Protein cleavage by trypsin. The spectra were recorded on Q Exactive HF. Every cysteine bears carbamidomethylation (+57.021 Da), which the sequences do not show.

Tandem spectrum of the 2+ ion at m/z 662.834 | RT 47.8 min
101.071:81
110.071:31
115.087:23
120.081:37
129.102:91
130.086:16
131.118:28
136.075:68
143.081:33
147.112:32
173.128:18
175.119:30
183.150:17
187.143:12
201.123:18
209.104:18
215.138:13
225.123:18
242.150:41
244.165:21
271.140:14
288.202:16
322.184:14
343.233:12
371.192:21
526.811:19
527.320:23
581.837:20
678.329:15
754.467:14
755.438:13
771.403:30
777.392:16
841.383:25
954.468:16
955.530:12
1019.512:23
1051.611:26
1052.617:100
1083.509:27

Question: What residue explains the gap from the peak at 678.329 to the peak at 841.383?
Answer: It works out to 163.054, which fits tyrosine (Y) (residue mass 163.063).

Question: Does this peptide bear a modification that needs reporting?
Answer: Yes: oxidation on M7.

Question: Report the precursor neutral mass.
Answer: Neutral mass = 2 × (m/z − 1.00728) = 1323.653 Da.

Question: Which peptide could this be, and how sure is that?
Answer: LQELYLM[Oxidation]NER (near certain, 99%)

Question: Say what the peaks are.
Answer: 101.071 imm. Q, 136.075 imm. Y, 242.150 b2+, 175.119 y1+, 1083.509 y8+, 841.383 y6+, 1019.512 y8-CH4SO+, 371.192 b3+, 225.123 b2-NH3+, 954.468 y7+, 777.392 y6-CH4SO+, 678.329 y5+

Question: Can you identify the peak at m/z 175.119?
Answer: It is y1+ at m/z 175.119: the last residue (R), charge 1+.